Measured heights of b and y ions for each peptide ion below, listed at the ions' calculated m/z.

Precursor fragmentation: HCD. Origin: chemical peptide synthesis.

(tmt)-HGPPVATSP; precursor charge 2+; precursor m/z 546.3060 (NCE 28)
116.071 <52> y1
203.103 <55> y2
304.150 <6> y3
309.682 <8> b4++
359.216 <72> b5++
367.229 <14> b1
375.187 <2> y4
394.734 <100> b6++
424.251 <16> b2
445.258 <36> b7++
488.774 <34> b8++
521.303 <5> b3
668.361 <2> y7
717.424 <28> b5
788.462 <36> b6
889.509 <20> b7
976.541 <14> b8

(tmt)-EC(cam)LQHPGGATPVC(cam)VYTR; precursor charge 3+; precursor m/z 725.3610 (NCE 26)
175.119 <5> y1
276.167 <1> y2
359.213 <1> b1
439.230 <3> y3
447.729 <4> y7++
449.226 <45> b5++
497.753 <4> b6++
498.253 <3> y8++
519.243 <4> b2
526.263 <10> b7++
538.298 <1> y4
554.774 <9> b8++
590.293 <18> b9++
590.793 <9> y11++
632.328 <15> b3
639.319 <100> y12++
640.816 <22> b10++
698.329 <5> y5
707.848 <10> y13++
738.877 <4> b12++
760.386 <58> b4
797.397 <2> y6
818.892 <4> b13++
828.420 <1> y15++
868.427 <4> b14++
894.450 <51> y7
897.445 <73> b5
908.435 <2> y16++
949.958 <2> b15++
995.498 <14> y8
1000.482 <2> b16++
1066.535 <5> y9
1123.556 <9> y10
1180.578 <17> y11
1277.631 <50> y12

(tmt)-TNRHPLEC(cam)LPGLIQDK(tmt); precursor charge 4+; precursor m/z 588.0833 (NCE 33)
246.155 <3> y2++
301.185 <19> b3++
310.184 <8> y3++
366.726 <5> y4++
369.714 <1> b4++
376.276 <41> y1
413.215 <5> b8+++
450.910 <3> b9+++
474.782 <2> b6++
491.303 <52> y2
500.305 <2> y7++
502.268 <4> b11+++
539.304 <6> b7++
601.362 <6> b3
619.361 <66> y3
675.861 <44> b9++
724.388 <3> b10++
732.445 <8> y4
738.421 <2> b4
752.898 <100> b11++
809.440 <52> b12++
865.982 <6> b13++

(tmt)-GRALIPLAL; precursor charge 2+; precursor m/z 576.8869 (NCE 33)
132.102 <9> y1
203.139 <19> y2
314.211 <6> b4++
316.223 <2> y3
370.753 <30> b5++
413.276 <24> y4
419.279 <41> b6++
443.293 <2> b2
475.821 <85> b7++
511.340 <100> b8++
526.360 <2> y5
627.414 <4> b4
740.498 <19> b5
950.635 <8> b7
1021.672 <2> b8

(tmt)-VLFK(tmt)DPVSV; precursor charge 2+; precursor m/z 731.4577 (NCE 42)
205.118 <3> y2
329.239 <41> b1
401.239 <3> y4
442.323 <28> b2
473.828 <7> b4++
531.342 <100> b5++
579.868 <7> b6++
589.391 <13> b3
629.402 <5> b7++
672.918 <2> b8++
873.524 <3> y6
1020.593 <2> y7
1061.676 <2> b5
1133.677 <3> y8

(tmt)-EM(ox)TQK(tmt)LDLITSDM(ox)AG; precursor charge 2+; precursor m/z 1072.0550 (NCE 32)
294.112 <11> y3
359.213 <17> b1
409.139 <5> y4
496.171 <5> y5
506.248 <4> b2
597.218 <14> y6
607.296 <3> b3
660.865 <98> b7++
717.407 <51> b8++
735.354 <6> b4
773.949 <72> b9++
824.473 <32> b10++
867.989 <10> b11++
925.503 <100> b12++
1034.539 <12> b14++
1092.612 <6> b5
1205.696 <4> b6
1320.723 <8> b7
1433.807 <5> b8
1546.891 <5> b9

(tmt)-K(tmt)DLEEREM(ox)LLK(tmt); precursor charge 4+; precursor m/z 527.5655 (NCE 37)
294.218 <33> b1++
351.731 <100> b2++
376.276 <80> y1
408.273 <13> b3++
410.580 <13> b6+++
453.594 <13> b7+++
472.794 <60> b4++
489.360 <87> y2
537.316 <27> b5++
582.336 <13> y7++
587.428 <7> b1
602.444 <27> y3
615.366 <7> b6++
703.400 <13> y9++
866.489 <33> b10++

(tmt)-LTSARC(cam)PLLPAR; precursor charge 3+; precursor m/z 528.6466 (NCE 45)
172.108 <2> y3++
175.119 <100> y1
246.156 <5> y2
333.719 <2> y6++
343.209 <49> y3
343.254 <27> b1
379.740 <30> b5++
444.302 <23> b2
456.293 <24> y4
459.755 <25> b6++
491.784 <1> y8++
508.281 <12> b7++
527.303 <1> y9++
531.334 <33> b3
564.823 <26> b8++
569.377 <17> y5
570.819 <2> y10++
602.371 <21> b4
621.366 <12> b9++
666.430 <53> y6
669.892 <2> b10++
705.410 <3> b11++
826.460 <19> y7
1015.556 <1> b7
1128.640 <3> b8

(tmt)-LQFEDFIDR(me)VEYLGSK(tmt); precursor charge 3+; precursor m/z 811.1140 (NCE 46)
343.254 <100> b1
376.276 <41> y1
463.308 <25> y2
471.313 <78> b2
520.329 <78> y3
597.856 <14> y8++
618.381 <22> b3
633.413 <30> y4
747.424 <22> b4
796.477 <20> y5
862.451 <98> b5
925.519 <15> y6
1009.519 <25> b6
1024.588 <8> y7
1122.603 <8> b7
1237.630 <13> b8

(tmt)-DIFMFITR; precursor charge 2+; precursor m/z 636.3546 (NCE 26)
175.119 <100> y1
276.167 <11> y2
345.197 <68> b1
389.251 <7> y3
458.281 <32> b2
536.319 <10> y4
605.350 <28> b3
667.360 <11> y5
736.390 <40> b4
814.428 <26> y6
883.459 <57> b5
927.512 <36> y7
996.543 <43> b6
1097.590 <31> b7

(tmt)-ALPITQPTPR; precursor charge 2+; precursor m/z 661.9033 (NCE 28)
175.119 <8> y1
272.172 <6> y2
301.207 <58> b1
414.291 <100> b2
455.261 <3> y8++
470.272 <8> y4
511.803 <4> y9++
598.331 <4> y5
624.428 <13> b4
699.378 <5> y6
725.476 <6> b5
812.462 <3> y7
853.534 <21> b6
909.515 <96> y8
1022.599 <20> y9
1051.635 <9> b8

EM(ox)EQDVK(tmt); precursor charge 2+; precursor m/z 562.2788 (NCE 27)
277.085 <13> b2
359.718 <6> y4++
376.276 <100> y1
406.128 <7> b3
424.240 <5> y5++
475.344 <36> y2
497.757 <4> y6++
590.371 <52> y3
718.430 <14> y4
847.472 <23> y5

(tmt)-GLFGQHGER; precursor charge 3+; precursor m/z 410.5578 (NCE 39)
175.119 <41> y1
249.625 <29> y4++
287.192 <49> b1
304.162 <6> y2
361.183 <79> y3
400.276 <100> b2
415.699 <1> y7++
498.242 <35> y4
547.344 <34> b3
604.366 <26> b4
626.300 <4> y5
683.322 <9> y6
732.424 <9> b5
830.390 <3> y7